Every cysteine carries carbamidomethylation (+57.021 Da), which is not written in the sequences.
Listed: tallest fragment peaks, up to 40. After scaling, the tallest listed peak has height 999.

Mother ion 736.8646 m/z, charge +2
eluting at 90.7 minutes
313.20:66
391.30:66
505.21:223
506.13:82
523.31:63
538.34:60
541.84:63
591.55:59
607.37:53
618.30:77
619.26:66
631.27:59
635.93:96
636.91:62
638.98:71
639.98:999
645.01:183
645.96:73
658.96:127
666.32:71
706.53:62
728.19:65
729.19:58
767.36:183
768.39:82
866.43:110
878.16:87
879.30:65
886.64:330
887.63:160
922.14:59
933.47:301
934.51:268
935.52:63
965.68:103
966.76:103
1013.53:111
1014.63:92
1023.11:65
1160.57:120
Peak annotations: y(3) = 391.30, y(4) = 538.34, y(5) = 666.32, y(6) = 767.36, y(7) = 866.43, y(8) = 1013.53, y(9) = 1160.57, y(10)^2+ = 645.01, b(3) = 313.20, b(5) = 607.37, b(6) = 706.53, b(8) = 935.52, y(10)-18^2+ = 635.93, y(6) isotope = 768.39
Putative IDs:
- ALQM[+15.9949]FVTQFTDR | very high
Mods: oxidation on M4 | Formula: C65H101N17O20S | Monoisotopic mass: 1471.7130 Da | Precursor error: +1.2 ppm | Matched intensity: 26% | Bonds covered: 8 of 11 | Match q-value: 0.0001 | Species: Homo sapiens | Order taken from the database: A1-L2, T10-R12

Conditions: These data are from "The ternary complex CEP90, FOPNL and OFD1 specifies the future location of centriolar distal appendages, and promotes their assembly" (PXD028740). The sample was taken from Homo sapiens. Sample details: strain: HEK293 Flp-In T-REx; material: centrosome-nucleus complexes; extract: streptavidin pull-down (BioID). Protein digestion was performed with trypsin. Fragmentation was carried out by CID, with Orbitrap Fusion as the instrument. MS2 resolution: low (0.5 m/z tolerance).